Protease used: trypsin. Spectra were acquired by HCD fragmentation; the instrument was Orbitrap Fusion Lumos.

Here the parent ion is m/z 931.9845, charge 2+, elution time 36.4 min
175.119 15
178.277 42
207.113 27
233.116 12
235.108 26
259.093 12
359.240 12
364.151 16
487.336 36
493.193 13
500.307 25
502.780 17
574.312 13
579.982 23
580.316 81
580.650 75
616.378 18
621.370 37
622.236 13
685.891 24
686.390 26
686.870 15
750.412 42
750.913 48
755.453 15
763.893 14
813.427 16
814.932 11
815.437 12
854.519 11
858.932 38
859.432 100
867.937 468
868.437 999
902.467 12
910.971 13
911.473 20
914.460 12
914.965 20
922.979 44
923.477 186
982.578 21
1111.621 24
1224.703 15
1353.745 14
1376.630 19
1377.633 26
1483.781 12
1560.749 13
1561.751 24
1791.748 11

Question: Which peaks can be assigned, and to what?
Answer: 207.113 = a2; 235.108 = b2; 364.151 = b3; 487.336 = y4; 493.193 = b4; 500.307 = y8++; 616.378 = y5; 621.370 = y10++; 622.236 = b5; 685.891 = y11++; 686.390 = y11++ isotope; 750.412 = y12++; 750.913 = y12++ isotope; 755.453 = y6-NH3; 814.932 = y13++; 815.437 = y13++ isotope; 854.519 = y7-NH3; 858.932 = b14++; 922.979 = precursor-H2O++; 923.477 = precursor-NH3++; 982.578 = y8-NH3; 1111.621 = y9-NH3; 1224.703 = y10-NH3; 1353.745 = y11-NH3; 1376.630 = b11; 1377.633 = b11 isotope; 1560.749 = b13; 1561.751 = b13 isotope

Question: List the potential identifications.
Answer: YAEEELEQVREALRK, firm